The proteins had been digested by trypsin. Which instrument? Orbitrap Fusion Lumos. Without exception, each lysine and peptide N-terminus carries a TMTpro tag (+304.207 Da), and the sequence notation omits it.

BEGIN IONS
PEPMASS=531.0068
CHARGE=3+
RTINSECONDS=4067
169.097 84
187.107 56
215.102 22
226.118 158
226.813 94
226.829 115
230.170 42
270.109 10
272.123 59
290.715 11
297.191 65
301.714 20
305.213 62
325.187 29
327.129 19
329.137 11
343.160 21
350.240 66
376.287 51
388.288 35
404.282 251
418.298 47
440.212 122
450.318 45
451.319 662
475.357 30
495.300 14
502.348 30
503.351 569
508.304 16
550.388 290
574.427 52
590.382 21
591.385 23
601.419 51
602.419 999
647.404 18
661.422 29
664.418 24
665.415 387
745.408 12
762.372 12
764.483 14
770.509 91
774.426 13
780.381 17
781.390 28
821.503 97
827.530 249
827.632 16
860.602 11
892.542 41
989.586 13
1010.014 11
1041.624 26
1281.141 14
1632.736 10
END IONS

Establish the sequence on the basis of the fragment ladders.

The precursor at m/z 531.0068, charge 3+, has a neutral mass of 1589.999 Da.

y series | from C-terminus | start H2O + H+ (19.018):
y1 451.319: +432.301 = K(+304.21)
y2 550.388: +99.069 = V
y3 665.415: +115.027 = D
y4 764.483: +99.068 = V
y5 821.503: +57.020 = G
y6 892.542: +71.039 = A
y7 989.586: +97.044 = P
Delta (MH+ - last y): 601.42 = a gap, not read here

Here is the b series, read from the N-terminus and starting from a proton (1.007):
b1 404.282: +403.275 = V with the terminal +304.21
b2 503.351: +99.069 = V
b3 602.419: +99.068 = V
b5 770.509: +168.090 = possibly A + P
b6 827.530: +57.021 = G
b8 1041.624: +214.094 = possibly D + V
(MH+ - H2O) less the final b ion: 531.37 = possibly K(+304.21) + V

Match: VVVPAGVDVK, calculated mass 1590.000 Da.

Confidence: almost certain
Fragment ions:
mz,ion
169.097,PA internal
187.107,VD-CO internal
215.102,VD internal
226.118,PAG internal
272.123,GVD internal
305.213,tag ion
325.187,VPAG internal
343.160,AGVD internal
376.287,a1
404.282,b1
440.212,PAGVD internal
451.319,y1
475.357,a2
495.300,y7++
503.351,b2
550.388,y2
574.427,a3
602.419,b3
647.404,y3-H2O
665.415,y3
764.483,y4
770.509,b5
821.503,y5
827.530,b6
892.542,y6
989.586,y7
1041.624,b8